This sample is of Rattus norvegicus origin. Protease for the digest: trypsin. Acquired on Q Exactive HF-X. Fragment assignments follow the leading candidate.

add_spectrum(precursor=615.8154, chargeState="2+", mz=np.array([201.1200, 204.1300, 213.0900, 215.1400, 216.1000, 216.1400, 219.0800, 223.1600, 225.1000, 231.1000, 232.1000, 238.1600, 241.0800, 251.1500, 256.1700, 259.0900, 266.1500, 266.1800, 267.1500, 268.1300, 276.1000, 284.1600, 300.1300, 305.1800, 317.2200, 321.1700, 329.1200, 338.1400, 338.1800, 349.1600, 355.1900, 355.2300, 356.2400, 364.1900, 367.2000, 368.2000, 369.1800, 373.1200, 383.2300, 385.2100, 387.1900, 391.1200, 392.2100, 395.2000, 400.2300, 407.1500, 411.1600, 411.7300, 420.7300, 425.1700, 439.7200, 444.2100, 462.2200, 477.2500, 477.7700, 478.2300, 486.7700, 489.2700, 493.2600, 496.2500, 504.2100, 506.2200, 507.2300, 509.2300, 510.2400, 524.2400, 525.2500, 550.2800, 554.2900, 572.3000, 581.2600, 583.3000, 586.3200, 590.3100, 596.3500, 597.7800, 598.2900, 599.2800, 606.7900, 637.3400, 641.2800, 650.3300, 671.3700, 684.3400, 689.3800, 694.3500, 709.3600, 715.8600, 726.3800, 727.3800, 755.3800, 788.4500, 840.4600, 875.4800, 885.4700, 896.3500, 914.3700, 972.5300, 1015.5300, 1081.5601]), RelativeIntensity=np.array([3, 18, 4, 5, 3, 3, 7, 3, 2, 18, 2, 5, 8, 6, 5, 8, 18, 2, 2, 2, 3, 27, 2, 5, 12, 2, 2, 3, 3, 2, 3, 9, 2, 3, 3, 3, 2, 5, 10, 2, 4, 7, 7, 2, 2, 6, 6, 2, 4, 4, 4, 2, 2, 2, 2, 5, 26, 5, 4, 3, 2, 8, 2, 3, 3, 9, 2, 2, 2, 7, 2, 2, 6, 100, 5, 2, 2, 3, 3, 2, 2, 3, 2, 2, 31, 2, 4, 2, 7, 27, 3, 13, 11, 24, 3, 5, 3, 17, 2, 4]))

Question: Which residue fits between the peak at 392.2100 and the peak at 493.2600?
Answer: Gap: 101.0500 | Match: threonine (T) | Residue mass: 101.0477

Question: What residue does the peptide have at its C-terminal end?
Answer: Lysine (K).

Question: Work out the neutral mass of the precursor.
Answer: 1229.616 Da = 2 × (m/z − 1.00728).

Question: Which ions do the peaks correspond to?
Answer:
  204.1300 y2 +GK
  305.1800 y3 +T
  392.2100 y4 +S
  493.2600 y5 +T
  590.3100 y6 +P
  689.3800 y7 +V
  788.4500 y8 +V
  875.4800 y9 +S
  972.5300 y10 +P
  486.7700 y10²⁺
  259.0900 b2 +EE
  572.3000 y6-H2O
  671.3700 y7-H2O
  477.7700 y10-H2O²⁺
  241.0800 b2-H2O
  425.1700 b4-H2O
  231.1000 a2
  266.1500 internal PSV-H2O
  284.1600 internal PSV
  383.2300 internal PSVV
  444.2100 internal PTSTG

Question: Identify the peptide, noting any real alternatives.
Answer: EEPSVVPTSTGK
Confidence: 99%

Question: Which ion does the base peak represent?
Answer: The peak at m/z 590.3100 belongs to y6, i.e. the last 6 residues (PTSTGK), charge 1+.

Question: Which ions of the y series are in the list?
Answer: y2, y3, y4, y5, y6, y7, y8, y9 and y10.